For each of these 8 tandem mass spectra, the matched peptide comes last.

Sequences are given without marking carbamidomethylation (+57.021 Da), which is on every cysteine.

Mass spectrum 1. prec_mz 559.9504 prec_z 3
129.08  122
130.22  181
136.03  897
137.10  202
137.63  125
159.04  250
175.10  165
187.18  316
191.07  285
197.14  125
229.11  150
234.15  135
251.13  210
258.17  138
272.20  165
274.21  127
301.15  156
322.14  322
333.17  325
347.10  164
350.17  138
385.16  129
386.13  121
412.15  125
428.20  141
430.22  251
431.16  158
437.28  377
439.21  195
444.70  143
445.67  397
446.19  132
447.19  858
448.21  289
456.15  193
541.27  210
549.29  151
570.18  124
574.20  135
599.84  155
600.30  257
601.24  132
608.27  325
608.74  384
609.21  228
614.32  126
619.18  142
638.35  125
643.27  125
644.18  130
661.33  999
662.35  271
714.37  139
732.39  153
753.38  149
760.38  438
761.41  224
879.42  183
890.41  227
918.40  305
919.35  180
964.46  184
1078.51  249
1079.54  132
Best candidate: YWLHNGFVTINGEK
Confidence: 99%
Lower-ranked matches: none found
Calculated monoisotopic mass: 1676.8311 Da; Bond coverage: 8 of 13; From protein: Cysteine--tRNA ligase (cysS, Q10XJ9); Protein's organism: Trichodesmium erythraeum; Order not shown by the fragments: Y1-W2, G6-F7, T9-I10, G12-K14
Matched peaks: {"129.08": "y1-H2O", "136.03": "imm Y", "159.04": "imm W", "258.17": "y2-H2O", "322.14": "a2", "333.17": "y3", "350.17": "b2", "447.19": "y4", "448.21": "y4 iso1", "600.30": "b4", "601.24": "b4 iso1", "608.74": "y11++", "661.33": "y6", "662.35": "y6 iso1", "714.37": "b5", "760.38": "y7", "761.41": "y7 iso1", "890.41": "y8-NH3 or a7", "918.40": "b7", "919.35": "b7 iso1", "964.46": "y9", "1078.51": "y10", "1079.54": "y10 iso1"}

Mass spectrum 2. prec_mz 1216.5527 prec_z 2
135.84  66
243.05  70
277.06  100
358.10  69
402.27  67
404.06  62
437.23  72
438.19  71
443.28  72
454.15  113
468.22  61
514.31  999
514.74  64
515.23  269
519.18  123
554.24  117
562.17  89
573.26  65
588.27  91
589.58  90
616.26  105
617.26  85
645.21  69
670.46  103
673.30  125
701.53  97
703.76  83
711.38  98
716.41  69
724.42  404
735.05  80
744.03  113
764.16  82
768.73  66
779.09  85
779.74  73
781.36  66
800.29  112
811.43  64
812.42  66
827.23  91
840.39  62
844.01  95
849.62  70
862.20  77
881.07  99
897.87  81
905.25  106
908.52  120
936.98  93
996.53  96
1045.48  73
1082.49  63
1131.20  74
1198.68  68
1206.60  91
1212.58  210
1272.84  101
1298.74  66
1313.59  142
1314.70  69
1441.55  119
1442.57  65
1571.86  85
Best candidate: M[Oxidation]ENQNQTEQTSEANSPIPLER
Confidence: 99%
Lower-ranked matches: none found
Calculated monoisotopic mass: 2431.0921 Da; Bond coverage: 9 of 20; From protein: dTDP-6-deoxy-L-hexose 3-O-methyltransferase (Tery_3108, Q10ZT3); Protein's organism: Trichodesmium erythraeum; Order not shown by the fragments: M1-E2, N3-Q4, N5-T7, E8-Q9, S11-E12, A13-N14, P16-I17, P18-R21
Matched peaks: {"277.06": "b2", "514.31": "y4", "519.18": "b4", "554.24": "y10-H2O++", "616.26": "b5-NH3", "724.42": "y6", "811.43": "y7", "862.20": "b7", "908.52": "y8-NH3", "996.53": "y9", "1212.58": "y11", "1313.59": "y12", "1314.70": "y12 iso1"}

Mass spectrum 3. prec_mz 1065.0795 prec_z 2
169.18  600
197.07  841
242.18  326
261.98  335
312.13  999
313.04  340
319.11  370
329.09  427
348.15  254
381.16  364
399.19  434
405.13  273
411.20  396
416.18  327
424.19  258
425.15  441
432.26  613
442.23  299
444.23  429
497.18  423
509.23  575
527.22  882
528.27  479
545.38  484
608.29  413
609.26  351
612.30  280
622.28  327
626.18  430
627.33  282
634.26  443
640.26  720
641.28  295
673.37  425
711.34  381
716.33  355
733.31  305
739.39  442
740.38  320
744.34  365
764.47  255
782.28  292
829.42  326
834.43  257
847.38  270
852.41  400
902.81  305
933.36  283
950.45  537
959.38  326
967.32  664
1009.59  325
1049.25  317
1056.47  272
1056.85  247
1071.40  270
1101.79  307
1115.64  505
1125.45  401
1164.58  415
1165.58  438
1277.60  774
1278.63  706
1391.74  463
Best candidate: VPVDSQLILVDNYQLIGDK
Confidence: 99%
Lower-ranked matches: none found
Calculated monoisotopic mass: 2128.1416 Da; Bond coverage: 12 of 18; From protein: Uncharacterized protein (Tery_3483, Q10YV1); Protein's organism: Trichodesmium erythraeum; Order not shown by the fragments: V1-P2, V3-D4, S5-Q6, V10-D11, N12-Y13, D18-K19
Matched peaks: {"169.18": "a2", "197.07": "b2", "261.98": "y2", "319.11": "y3", "411.20": "b4", "432.26": "y4", "545.38": "y5", "608.29": "b6-H2O", "626.18": "b6", "673.37": "y6", "739.39": "b7", "834.43": "b8-H2O", "852.41": "b8", "933.36": "y8-NH3", "950.45": "y8", "1056.85": "prec-NH3++", "1164.58": "y10", "1277.60": "y11", "1278.63": "y11 iso1"}

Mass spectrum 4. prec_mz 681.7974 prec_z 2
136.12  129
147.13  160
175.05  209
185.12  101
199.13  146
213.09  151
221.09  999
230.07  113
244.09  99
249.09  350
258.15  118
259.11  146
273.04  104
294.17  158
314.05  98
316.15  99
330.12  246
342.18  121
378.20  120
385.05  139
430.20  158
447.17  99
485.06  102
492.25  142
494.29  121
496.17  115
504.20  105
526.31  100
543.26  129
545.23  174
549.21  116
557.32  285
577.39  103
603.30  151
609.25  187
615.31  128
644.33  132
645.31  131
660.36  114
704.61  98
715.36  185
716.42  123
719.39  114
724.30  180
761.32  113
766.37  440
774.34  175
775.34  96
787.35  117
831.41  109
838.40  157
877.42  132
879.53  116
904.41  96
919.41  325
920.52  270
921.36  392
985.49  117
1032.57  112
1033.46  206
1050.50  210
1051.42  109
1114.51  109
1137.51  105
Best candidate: TFEFNDDSIM[Oxidation]K
Confidence: 99%
Lower-ranked matches: none found
Calculated monoisotopic mass: 1361.5809 Da; Bond coverage: 8 of 10; From protein: Ferric uptake regulator, Fur family (Tery_3404, Q10Z19); Protein's organism: Trichodesmium erythraeum; Order not shown by the fragments: T1-F2, S8-I9
Matched peaks: {"147.13": "y1", "221.09": "a2", "249.09": "b2", "294.17": "y2", "378.20": "b3", "494.29": "y4", "609.25": "y5", "724.30": "y6", "838.40": "y7", "985.49": "y8", "1114.51": "y9"}

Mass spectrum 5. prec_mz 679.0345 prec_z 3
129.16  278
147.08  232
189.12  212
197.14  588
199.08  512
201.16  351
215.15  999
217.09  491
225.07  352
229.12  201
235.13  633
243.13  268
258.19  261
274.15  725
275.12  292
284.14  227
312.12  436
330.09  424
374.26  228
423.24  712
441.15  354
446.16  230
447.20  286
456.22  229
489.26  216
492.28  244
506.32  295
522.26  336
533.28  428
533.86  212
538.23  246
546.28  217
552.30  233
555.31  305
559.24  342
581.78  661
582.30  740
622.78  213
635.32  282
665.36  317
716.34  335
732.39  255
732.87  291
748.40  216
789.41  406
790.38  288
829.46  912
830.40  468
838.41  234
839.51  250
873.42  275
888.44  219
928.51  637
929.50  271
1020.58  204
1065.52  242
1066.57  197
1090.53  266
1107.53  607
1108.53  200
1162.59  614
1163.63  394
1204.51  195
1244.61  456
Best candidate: ELSELLGMPHVLVQDVQK
Confidence: 99%
Lower-ranked matches: none found
Calculated monoisotopic mass: 2034.0820 Da; Bond coverage: 13 of 17; From protein: Polysaccharide pyruvyl transferase domain-containing protein (Tery_3237, Q10ZH2); Protein's organism: Trichodesmium erythraeum; Order not shown by the fragments: E1-L2, L6-M8, V13-Q14
Matched peaks: {"129.16": "y1-H2O or y2-H2O++", "147.08": "y1", "215.15": "a2", "225.07": "b2-H2O", "243.13": "b2", "258.19": "y2-NH3", "275.12": "y2", "312.12": "b3-H2O", "330.09": "b3", "374.26": "y3", "441.15": "b4-H2O", "489.26": "y4", "533.28": "y9++", "582.30": "y10++", "716.34": "y6", "732.87": "y13++", "789.41": "y14++", "829.46": "y7", "830.40": "y7 iso1", "873.42": "b8", "888.44": "y16-NH3++ or y16-H2O++", "928.51": "y8", "929.50": "y8 iso1", "1065.52": "y9", "1066.57": "y9 iso1", "1107.53": "b10", "1108.53": "b10 iso1", "1162.59": "y10", "1163.63": "y10 iso1"}

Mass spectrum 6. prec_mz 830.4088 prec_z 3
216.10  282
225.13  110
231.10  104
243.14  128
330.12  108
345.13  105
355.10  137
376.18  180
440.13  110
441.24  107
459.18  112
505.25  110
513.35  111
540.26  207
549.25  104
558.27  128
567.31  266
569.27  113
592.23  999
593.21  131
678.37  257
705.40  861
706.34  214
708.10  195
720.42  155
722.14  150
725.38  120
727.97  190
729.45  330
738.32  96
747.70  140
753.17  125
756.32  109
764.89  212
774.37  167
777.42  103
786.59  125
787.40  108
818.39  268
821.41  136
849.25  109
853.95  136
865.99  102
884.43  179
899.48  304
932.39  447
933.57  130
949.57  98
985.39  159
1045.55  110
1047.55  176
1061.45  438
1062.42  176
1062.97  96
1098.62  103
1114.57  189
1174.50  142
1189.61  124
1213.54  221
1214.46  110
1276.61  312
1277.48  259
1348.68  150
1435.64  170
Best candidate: SQNKPTVETEVSQENLISESNR
Confidence: 99%
Lower-ranked matches: none found
Calculated monoisotopic mass: 2488.2041 Da; Bond coverage: 14 of 21; From protein: Serine acetyltransferase (Tery_4132, Q10X84); Protein's organism: Trichodesmium erythraeum; Order not shown by the fragments: S1-Q2, K4-E8, S20-R22
Matched peaks: {"216.10": "b2", "330.12": "b3", "376.18": "y3", "440.13": "b4-H2O", "505.25": "y4", "592.23": "y5", "593.21": "y5 iso1", "705.40": "y6", "706.34": "y6 iso1", "738.32": "b7-NH3", "818.39": "y7", "884.43": "b8", "932.39": "y8", "933.57": "y8 iso1", "949.57": "b17++", "985.39": "b9", "1061.45": "y9", "1062.42": "y9 iso1", "1114.57": "b10", "1189.61": "y10", "1213.54": "b11", "1214.46": "b11 iso1", "1276.61": "y11", "1277.48": "y11 iso1"}

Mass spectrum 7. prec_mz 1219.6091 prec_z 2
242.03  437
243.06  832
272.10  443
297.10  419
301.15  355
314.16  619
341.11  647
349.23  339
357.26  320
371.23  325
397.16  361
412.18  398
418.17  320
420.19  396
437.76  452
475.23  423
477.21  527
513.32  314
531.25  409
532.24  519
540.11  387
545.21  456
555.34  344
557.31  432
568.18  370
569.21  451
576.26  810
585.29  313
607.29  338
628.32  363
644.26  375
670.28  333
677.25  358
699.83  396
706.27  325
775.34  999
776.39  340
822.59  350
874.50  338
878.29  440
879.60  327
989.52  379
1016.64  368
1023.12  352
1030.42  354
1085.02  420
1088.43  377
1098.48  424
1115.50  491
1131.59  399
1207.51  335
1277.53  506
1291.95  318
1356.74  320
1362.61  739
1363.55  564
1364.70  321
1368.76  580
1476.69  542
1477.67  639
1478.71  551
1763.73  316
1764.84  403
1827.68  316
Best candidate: VYNQAVSSINSCLQVMLLNER
Confidence: 99%
Lower-ranked matches: none found
Calculated monoisotopic mass: 2437.2094 Da; Bond coverage: 11 of 20; From protein: Dynamin N-terminal domain-containing protein (Tery_4018, Q10XI8); Protein's organism: Trichodesmium erythraeum; Order not shown by the fragments: V1-Y2, N3-A5, S7-I9, S11-C12, L13-Q14, N19-R21
Matched peaks: {"349.23": "a3", "418.17": "y3", "477.21": "a4", "531.25": "y4", "576.26": "b5", "644.26": "y5", "775.34": "y6", "776.39": "y6 iso1", "874.50": "y7", "1088.43": "y19++", "1115.50": "y9", "1362.61": "y11", "1363.55": "y11 iso1", "1476.69": "y12", "1763.73": "y15", "1764.84": "y15 iso1"}

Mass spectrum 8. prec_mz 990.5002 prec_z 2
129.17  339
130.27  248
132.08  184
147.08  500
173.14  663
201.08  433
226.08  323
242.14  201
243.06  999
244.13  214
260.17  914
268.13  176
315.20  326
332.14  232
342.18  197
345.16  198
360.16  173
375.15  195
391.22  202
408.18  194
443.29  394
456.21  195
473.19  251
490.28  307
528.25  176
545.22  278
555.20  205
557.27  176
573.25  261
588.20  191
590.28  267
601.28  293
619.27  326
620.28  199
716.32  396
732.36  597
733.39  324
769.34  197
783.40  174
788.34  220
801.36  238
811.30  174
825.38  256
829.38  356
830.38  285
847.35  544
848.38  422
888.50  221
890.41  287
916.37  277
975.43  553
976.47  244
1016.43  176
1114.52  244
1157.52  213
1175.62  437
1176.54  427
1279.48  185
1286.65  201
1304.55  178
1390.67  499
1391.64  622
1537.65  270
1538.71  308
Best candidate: TVNQFSQSIKDLEDDLK
Confidence: 99%
Lower-ranked matches: none found
Calculated monoisotopic mass: 1978.9848 Da; Bond coverage: 13 of 16; From protein: Rho termination factor-like (Tery_0149, Q11A30); Protein's organism: Trichodesmium erythraeum; Order not shown by the fragments: T1-V2, S6-Q7, S8-I9
Matched peaks: {"129.17": "y1-H2O", "147.08": "y1", "173.14": "a2", "201.08": "b2", "242.14": "y2-H2O", "260.17": "y2", "315.20": "b3", "375.15": "y3", "443.29": "b4", "473.19": "y4-NH3", "490.28": "y4", "573.25": "b5-NH3", "588.20": "y10++", "590.28": "b5", "601.28": "y5-H2O", "619.27": "y5", "732.36": "y6", "733.39": "y6 iso1", "769.34": "y13++", "788.34": "b7-NH3", "829.38": "y7-H2O", "847.35": "y7", "890.41": "y15++", "975.43": "y8", "976.47": "y8 iso1", "1157.52": "y10-H2O", "1175.62": "y10", "1286.65": "y11-NH3", "1390.67": "y12", "1537.65": "y13", "1538.71": "y13 iso1"}

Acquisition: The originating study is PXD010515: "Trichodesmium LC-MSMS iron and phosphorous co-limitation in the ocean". This sample is of Trichodesmium erythraeum IMS101 origin. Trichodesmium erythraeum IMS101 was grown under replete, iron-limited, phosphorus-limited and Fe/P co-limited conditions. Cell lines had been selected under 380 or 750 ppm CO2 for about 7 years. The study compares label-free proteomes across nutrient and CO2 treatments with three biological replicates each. Conditions of this sample: strain: IMS101. The sample was digested using trypsin. The instrument used was Orbitrap Fusion. Fragment masses are of low resolution, good to about 0.5 m/z.